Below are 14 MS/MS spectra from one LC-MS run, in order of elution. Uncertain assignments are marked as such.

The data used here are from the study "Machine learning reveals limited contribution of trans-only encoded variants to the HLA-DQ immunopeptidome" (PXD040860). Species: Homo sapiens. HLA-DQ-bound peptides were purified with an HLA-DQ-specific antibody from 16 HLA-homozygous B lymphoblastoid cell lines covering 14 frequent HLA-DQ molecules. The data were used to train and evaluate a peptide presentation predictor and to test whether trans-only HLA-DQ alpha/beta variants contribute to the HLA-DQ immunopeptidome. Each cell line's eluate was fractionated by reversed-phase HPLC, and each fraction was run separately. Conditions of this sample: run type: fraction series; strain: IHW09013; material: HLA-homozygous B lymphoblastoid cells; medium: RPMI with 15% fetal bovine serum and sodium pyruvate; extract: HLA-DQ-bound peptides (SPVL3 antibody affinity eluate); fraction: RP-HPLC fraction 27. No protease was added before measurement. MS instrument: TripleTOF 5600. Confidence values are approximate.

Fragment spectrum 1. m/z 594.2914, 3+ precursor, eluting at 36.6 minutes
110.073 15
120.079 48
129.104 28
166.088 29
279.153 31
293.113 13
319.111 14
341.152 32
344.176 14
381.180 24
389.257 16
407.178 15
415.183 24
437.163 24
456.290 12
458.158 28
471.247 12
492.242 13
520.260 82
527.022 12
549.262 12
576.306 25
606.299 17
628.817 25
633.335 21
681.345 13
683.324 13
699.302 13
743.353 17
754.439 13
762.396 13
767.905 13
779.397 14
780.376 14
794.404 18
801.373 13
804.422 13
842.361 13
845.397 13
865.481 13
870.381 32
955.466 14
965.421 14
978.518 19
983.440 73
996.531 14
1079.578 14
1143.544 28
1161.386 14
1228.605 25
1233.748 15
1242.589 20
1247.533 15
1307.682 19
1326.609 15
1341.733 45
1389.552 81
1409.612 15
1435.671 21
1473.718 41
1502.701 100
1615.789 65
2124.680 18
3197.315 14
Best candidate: DMPHNQFIKM(ox)MIIF (confidence 45%); else DMPHNQFIKMM(ox)IIF (confidence 45%)
Protein's organism: Homo sapiens
Annotation (best match): y1 166.088, y12 2+ 767.905, b7 870.381, b8 983.440, b12 1502.701, b13 1615.789, b8-H2O 965.421, b12-NH3 2+ 743.353, a7 842.361, a8 955.466, internal FIK 389.257, internal KM(ox)M 407.178, internal IKM(ox)M 520.260, immonium H 110.073, immonium F 120.079

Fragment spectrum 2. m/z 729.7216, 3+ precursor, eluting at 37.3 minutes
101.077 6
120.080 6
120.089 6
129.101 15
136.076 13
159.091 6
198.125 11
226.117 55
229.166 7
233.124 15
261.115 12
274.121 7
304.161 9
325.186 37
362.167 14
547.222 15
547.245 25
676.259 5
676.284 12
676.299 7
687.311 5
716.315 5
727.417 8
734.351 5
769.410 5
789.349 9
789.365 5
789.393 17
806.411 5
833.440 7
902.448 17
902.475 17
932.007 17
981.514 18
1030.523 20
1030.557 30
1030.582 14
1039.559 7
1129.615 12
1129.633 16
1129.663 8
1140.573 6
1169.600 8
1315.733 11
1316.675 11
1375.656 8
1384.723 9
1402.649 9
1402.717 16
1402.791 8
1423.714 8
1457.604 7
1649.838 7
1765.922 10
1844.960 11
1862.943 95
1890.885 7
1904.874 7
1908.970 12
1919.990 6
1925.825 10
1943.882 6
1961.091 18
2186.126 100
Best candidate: PQVPYTVSWVKLLEGGEER (confidence 99%)
Theoretical neutral mass: 2186.1372 Da
Matched intensity: 49%
Cleavages seen: 12 of 18
Protein's organism: Homo sapiens
Order not shown by the fragments: P1-Q2, Y5-V7, G15-E17, E18-R19
Annotation: y2 304.161, y5 547.245, y5 2+ 274.121, y6 676.284, y7 789.365, y8 902.448, y9 1030.557, y10 1129.615, y11 1315.733, y12 1402.717, y15 1765.922, y16 1862.943, y16 2+ 932.007, y17 2+ 981.514, b2 226.117, b3 325.186, y12-H2O 1384.723, y16-H2O 1844.960, b10-NH3 1140.573, a2 198.125, internal PYT 362.167, internal PYTVSW 734.351, immonium Y 136.076, immonium W 159.091

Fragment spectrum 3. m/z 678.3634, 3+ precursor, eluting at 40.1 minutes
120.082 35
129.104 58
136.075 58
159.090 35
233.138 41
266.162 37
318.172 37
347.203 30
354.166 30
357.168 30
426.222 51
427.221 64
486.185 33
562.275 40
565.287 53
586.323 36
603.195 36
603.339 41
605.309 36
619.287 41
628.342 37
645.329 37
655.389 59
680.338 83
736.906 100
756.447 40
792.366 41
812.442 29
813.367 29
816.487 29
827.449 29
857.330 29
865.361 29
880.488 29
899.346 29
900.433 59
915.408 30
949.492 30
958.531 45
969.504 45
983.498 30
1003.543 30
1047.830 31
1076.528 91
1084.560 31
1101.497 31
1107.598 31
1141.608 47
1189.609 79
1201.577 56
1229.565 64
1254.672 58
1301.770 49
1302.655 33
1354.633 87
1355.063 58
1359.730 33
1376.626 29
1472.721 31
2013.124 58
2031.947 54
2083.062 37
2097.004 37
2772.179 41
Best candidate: FAEDVGSNKGAIIGLMVGGVV (confidence 90%)
Theoretical neutral mass: 2032.0663 Da
Matched intensity: 26%
Cleavages seen: 9 of 20
Protein's organism: Homo sapiens
Order not shown by the fragments: F1-V5, S7-A11, M16-G18, G19-V20
Annotation: b5 562.275, b6 619.287, b11 1076.528, b12 1189.609, b13 1302.655, b14 1359.730, b14 2+ 680.338, b15 2+ 736.906, b18 2+ 880.488, b20 2+ 958.531, b12-H2O 2+ 586.323, b19-NH3 2+ 900.433, b20-H2O 2+ 949.492, immonium F 120.082

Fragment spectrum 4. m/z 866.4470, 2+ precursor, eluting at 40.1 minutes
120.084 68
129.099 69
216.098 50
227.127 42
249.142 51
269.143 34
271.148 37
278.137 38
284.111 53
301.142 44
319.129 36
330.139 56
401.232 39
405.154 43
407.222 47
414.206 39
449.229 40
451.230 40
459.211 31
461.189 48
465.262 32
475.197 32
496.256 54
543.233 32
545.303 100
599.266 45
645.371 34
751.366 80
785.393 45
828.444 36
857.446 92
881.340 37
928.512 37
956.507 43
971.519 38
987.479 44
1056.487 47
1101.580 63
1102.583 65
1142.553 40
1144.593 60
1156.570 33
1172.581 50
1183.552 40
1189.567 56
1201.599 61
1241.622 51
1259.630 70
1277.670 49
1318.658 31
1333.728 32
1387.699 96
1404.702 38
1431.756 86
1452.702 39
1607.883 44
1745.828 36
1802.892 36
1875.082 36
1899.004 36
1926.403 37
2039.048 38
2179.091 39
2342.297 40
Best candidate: NWLTDARMLASQNIV (confidence 99%)
Theoretical neutral mass: 1730.8774 Da
Matched intensity: 31%
Cleavages seen: 9 of 14
Protein's organism: Homo sapiens
Order not shown by the fragments: N1-W2, T4-D5, A6-R7, M8-L9, I14-V15
Annotation: y10 1102.583, y12 1318.658, y13 1431.756, b3 414.206, b7 857.446, b9 1101.580, b10 1172.581, b11 1259.630, b12 1387.699, b13 2+ 751.366, b2-NH3 284.111, b11-H2O 1241.622, a10 1144.593, internal SQN 330.139, internal RML 401.232

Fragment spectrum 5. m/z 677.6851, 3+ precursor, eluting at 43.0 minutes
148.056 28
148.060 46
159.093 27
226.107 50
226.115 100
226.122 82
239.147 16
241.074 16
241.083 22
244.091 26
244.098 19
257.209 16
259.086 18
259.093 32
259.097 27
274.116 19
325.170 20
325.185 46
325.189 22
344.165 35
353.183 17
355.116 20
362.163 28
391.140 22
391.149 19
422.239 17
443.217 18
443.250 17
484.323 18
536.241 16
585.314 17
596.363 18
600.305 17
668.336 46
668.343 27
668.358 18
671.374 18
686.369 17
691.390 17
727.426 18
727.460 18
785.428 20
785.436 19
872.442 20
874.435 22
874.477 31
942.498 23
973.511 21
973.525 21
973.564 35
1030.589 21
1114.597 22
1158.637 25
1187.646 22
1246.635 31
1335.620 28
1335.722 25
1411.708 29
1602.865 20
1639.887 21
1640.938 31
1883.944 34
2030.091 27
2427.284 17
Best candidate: PQVPYTVSWVKLLEGGEE (confidence 99%)
Theoretical neutral mass: 2030.0361 Da
Matched intensity: 34%
Cleavages seen: 11 of 17
Protein's organism: Homo sapiens
Order not shown by the fragments: P1-Q2, K11-E14, G15-E17
Annotation: y1 148.060, y4 391.149, y8 874.435, y9 973.525, y11 1246.635, b2 226.122, b3 325.189, b4 422.239, b5 585.314, b6 686.369, b7 785.428, b8 872.442, b14 1640.938, b17 1883.944, b17 2+ 942.498, y2-H2O 259.093, b6-H2O 668.343, b12-NH3 2+ 691.390, internal EGG 244.091, internal KLLE 484.323, immonium W 159.093

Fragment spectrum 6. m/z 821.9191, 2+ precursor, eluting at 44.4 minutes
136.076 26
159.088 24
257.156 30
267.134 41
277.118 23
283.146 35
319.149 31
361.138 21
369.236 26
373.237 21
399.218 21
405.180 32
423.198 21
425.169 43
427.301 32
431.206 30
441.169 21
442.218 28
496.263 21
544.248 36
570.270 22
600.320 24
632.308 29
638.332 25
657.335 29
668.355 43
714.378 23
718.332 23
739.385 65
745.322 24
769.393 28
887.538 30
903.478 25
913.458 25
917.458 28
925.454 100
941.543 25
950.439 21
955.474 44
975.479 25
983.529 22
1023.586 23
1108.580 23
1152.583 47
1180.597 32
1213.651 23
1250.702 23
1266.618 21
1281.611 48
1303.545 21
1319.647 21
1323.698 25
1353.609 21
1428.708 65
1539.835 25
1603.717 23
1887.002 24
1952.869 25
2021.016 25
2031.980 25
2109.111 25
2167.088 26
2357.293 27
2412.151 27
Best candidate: TLFENLWASVYGSR (confidence 90%)
Theoretical neutral mass: 1641.8151 Da
Matched intensity: 24%
Cleavages seen: 6 of 13
Protein's organism: Homo sapiens
Order not shown by the fragments: T1-L2, N5-L6, S9-R14
Annotation: y6 668.355, y7 739.385, y8 925.454, y10 1152.583, y11 1281.611, y12 1428.708, b8 975.479, y11-H2O 2+ 632.308, immonium Y 136.076

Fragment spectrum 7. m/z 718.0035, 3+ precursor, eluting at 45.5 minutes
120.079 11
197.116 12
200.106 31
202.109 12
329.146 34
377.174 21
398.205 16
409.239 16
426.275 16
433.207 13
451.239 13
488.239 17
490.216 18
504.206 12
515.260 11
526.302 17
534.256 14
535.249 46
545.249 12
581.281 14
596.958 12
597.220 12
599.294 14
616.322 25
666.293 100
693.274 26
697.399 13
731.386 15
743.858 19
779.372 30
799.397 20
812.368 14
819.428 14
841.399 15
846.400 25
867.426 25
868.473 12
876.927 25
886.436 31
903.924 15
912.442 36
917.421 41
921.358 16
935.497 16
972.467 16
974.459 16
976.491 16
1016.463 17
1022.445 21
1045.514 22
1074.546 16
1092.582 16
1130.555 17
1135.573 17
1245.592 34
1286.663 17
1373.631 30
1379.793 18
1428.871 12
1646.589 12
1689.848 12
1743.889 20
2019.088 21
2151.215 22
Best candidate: (ac)-SAQAQMRAMLDQLMGTSRD (confidence 99%)
Theoretical neutral mass: 2150.9871 Da
Matched intensity: 38%
Cleavages seen: 11 of 18
Protein's organism: Homo sapiens
Order not shown by the fragments: S1-A2, Q5-A8, G15-T16, S17-D19
Annotation: y3 377.174, y5 535.249, y6 666.293, y7 779.372, y9 1022.445, y10 1135.573, y15 2+ 876.927, y16 2+ 912.442, y17 2+ 976.491, b3 329.146, b8 886.436, b10 1130.555, b11 1245.592, b12 1373.631, b13 2+ 743.858, y16-NH3 2+ 903.924

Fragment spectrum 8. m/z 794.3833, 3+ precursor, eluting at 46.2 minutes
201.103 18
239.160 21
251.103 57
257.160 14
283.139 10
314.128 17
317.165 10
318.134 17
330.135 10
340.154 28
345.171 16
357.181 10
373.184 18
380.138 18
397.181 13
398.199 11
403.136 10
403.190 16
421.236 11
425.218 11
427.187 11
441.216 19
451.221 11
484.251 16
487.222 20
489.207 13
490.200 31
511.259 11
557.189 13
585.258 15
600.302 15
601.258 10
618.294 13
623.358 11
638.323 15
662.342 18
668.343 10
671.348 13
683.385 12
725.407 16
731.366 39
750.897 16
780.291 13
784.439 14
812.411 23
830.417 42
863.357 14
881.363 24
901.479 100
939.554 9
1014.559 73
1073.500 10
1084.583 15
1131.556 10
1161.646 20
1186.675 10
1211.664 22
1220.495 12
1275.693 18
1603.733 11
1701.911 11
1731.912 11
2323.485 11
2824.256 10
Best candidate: DYTGEDVTPQNFLAVLRGDAEA (confidence 90%)
Theoretical neutral mass: 2380.1183 Da
Matched intensity: 48%
Cleavages seen: 10 of 21
Protein's organism: Homo sapiens
Order not shown by the fragments: D1-T3, G4-V7, P9-Q10, R17-A22
Annotation: y6 618.294, y7 731.366, y8 830.417, y9 901.479, y10 1014.559, y11 1161.646, y12 1275.693, y12 2+ 638.323, y14 2+ 750.897, b3 380.138, b7 780.291, b8 881.363, b11 1220.495, y6-NH3 601.258, y7-H2O 2+ 357.181, y8-H2O 812.411, b8-H2O 863.357, b20-NH3 2+ 1073.500, a2 251.103, internal TPQN 441.216, internal PQNFLA 671.348

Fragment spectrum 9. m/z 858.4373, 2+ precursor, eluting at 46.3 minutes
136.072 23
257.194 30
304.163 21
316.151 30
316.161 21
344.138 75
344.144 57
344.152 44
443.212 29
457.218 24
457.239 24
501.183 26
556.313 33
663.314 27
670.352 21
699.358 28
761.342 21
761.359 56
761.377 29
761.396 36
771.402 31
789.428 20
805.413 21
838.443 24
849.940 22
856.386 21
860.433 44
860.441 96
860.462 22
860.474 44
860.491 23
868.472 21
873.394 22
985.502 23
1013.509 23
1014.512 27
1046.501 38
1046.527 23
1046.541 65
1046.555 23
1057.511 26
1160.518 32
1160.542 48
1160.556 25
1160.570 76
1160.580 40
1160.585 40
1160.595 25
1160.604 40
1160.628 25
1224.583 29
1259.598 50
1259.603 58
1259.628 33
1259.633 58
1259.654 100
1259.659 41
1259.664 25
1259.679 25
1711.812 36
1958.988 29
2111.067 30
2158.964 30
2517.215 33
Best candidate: DDIIVNWVNETLRE (confidence 99%)
Theoretical neutral mass: 1714.8526 Da
Matched intensity: 22%
Cleavages seen: 7 of 13
Protein's organism: Homo sapiens
Order not shown by the fragments: D1-I3, N9-L12, R13-E14
Annotation: y2 304.163, y6 761.377, y7 860.441, y8 1046.527, y9 1160.570, y10 1259.633, b3 344.144, b4 457.239, b5 556.313, b6 670.352, a3 316.151, prec-NH3 2+ 849.940

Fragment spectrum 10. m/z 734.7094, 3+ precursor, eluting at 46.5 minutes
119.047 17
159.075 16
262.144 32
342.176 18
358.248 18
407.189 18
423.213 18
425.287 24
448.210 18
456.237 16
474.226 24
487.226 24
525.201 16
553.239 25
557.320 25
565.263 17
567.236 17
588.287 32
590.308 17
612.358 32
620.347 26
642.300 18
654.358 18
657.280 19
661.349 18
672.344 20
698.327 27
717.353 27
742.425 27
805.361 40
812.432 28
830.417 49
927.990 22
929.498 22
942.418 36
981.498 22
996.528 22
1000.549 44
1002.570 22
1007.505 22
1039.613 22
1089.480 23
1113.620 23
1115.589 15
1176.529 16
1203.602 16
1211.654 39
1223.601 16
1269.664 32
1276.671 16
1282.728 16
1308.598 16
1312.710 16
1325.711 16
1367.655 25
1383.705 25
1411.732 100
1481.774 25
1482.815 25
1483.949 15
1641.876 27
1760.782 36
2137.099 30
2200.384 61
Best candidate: TGEDVTPQNFLAVLRGDAEAV (confidence 90%)
Theoretical neutral mass: 2201.0964 Da
Matched intensity: 24%
Cleavages seen: 9 of 20
Protein's organism: Homo sapiens
Order not shown by the fragments: T1-G2, E3-N9, G16-E19, A20-V21
Annotation: y7 717.353, y8 830.417, y9 929.498, y10 1000.549, y11 1113.620, y11 2+ 557.320, b2 159.075, b9 942.418, b10 1089.480, b15 1641.876, b19 2+ 1007.505, y8-H2O 812.432, y9-H2O 2+ 456.237, internal PQNF 487.226

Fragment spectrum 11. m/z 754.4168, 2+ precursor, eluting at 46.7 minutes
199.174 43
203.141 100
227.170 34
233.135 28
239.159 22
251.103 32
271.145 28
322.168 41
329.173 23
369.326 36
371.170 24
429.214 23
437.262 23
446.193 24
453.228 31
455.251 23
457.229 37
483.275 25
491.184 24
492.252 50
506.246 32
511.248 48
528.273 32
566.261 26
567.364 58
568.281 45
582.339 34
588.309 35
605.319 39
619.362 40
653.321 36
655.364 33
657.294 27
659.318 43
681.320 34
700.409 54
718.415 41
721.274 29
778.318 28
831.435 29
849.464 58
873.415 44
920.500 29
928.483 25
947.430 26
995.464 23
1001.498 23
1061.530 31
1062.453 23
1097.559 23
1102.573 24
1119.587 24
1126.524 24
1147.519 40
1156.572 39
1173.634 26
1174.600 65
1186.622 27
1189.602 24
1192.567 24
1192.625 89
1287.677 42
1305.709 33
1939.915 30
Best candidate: ILGLSYAMANTGIAL (confidence 90%)
Theoretical neutral mass: 1506.8116 Da
Matched intensity: 28%
Cleavages seen: 6 of 14
Protein's organism: Homo sapiens
Order not shown by the fragments: G3-A7, N10-G12, A14-L15
Annotation: y2 203.141, b2 227.170, b7 718.415, b8 849.464, b9 920.500, b12 1192.625, b13 1305.709, b7-H2O 700.409, b8-H2O 831.435, b12-H2O 1174.600, b13-H2O 1287.677, a2 199.174

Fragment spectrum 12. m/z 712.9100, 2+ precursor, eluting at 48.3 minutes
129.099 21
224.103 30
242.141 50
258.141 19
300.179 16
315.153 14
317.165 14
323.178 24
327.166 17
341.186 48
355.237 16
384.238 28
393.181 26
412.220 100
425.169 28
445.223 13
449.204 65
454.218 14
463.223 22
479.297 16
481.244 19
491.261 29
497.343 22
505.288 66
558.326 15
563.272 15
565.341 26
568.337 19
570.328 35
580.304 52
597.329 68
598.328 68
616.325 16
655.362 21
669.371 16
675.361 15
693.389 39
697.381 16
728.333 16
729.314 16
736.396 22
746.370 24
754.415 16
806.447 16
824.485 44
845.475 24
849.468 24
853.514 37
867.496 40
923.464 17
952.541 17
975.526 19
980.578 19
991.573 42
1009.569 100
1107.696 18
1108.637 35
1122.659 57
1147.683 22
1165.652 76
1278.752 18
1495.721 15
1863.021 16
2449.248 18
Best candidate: GVPGSVASVLLQGLAG (confidence 90%)
Theoretical neutral mass: 1423.8035 Da
Matched intensity: 27%
Cleavages seen: 7 of 15
Protein's organism: Homo sapiens
Order not shown by the fragments: G1-S8, A15-G16
Annotation: y6 558.326, b8 655.362, b9 754.415, b10 867.496, b11 980.578, b12 1108.637, b13 1165.652, b14 1278.752, b9-H2O 736.396, b10-H2O 849.468, b13-H2O 1147.683, a2 129.099, internal SVA 258.141, internal VPGS 341.186, internal LLQ 355.237, internal PGSVA 412.220

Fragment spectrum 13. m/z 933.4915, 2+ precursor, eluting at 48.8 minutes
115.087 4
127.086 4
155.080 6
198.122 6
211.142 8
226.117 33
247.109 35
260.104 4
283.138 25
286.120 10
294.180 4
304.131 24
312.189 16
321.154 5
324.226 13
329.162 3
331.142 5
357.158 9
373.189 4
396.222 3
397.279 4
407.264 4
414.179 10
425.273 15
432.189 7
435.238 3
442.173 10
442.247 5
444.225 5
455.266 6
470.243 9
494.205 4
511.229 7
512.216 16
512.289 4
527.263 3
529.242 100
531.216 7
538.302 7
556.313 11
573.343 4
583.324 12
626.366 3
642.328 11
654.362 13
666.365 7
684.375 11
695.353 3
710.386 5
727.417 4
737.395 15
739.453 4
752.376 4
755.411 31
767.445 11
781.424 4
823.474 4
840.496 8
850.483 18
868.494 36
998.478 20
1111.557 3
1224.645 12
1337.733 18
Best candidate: TPLLMQALPMGALPQGPM (confidence 99%)
Theoretical neutral mass: 1864.9613 Da
Matched intensity: 87%
Cleavages seen: 11 of 17
Protein's organism: Homo sapiens
Order not shown by the fragments: T1-L3, P9-A12, P17-M18
Annotation: y2 247.109, y3 304.131, y4 432.189, y5 529.242, y6 642.328, y10 998.478, y11 1111.557, b3 312.189, b4 425.273, b5 556.313, b6 684.375, b7 755.411, b8 868.494, b12 1224.645, b13 1337.733, y3-H2O 286.120, y4-H2O 414.179, y5-NH3 512.216, b3-H2O 294.180, b4-H2O 407.264, b5-H2O 538.302, b6-H2O 666.365, b7-H2O 737.395, b8-H2O 850.483, a4 397.279, a7 727.417, a8 840.496, internal GP-CO 127.086, internal GP 155.080, internal PQ-CO 198.122, internal PL 211.142, internal PQ 226.117, internal MQ 260.104, internal PQG 283.138, internal PLL 324.226, internal MQA 331.142, internal PMGA 357.158, internal LMQ 373.189, internal LPQG 396.222, internal LMQA 444.225, internal PLLM 455.266, internal PMGAL 470.243, internal PLLMQ 583.324, internal PLLMQA 654.362

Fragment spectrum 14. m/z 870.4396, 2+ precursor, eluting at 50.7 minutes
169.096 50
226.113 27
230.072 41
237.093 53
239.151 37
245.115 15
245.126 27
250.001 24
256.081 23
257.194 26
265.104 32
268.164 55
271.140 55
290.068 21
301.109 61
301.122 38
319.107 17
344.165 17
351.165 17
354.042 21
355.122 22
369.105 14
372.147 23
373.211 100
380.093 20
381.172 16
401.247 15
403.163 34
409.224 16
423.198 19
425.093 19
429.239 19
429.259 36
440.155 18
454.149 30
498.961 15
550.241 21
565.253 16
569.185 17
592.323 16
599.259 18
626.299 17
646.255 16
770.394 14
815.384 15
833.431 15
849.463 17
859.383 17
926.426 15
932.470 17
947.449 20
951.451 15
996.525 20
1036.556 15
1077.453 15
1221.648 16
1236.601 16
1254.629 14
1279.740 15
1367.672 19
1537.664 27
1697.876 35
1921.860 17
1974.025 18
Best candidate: DNAAFPFLAYSGIPAVS (confidence 90%)
Theoretical neutral mass: 1738.8566 Da
Matched intensity: 27%
Cleavages seen: 7 of 16
Protein's organism: Homo sapiens
Order not shown by the fragments: D1-N2, P6-A9, Y10-G12, P14-S17
Annotation: y4 373.211, y12 1221.648, b2 230.072, b3 301.109, b4 372.147, b9 947.449, b12 1254.629, b13 1367.672, b4-NH3 355.122, b6-NH3 599.259, b8-NH3 859.383, b12-H2O 1236.601, internal GIP 268.164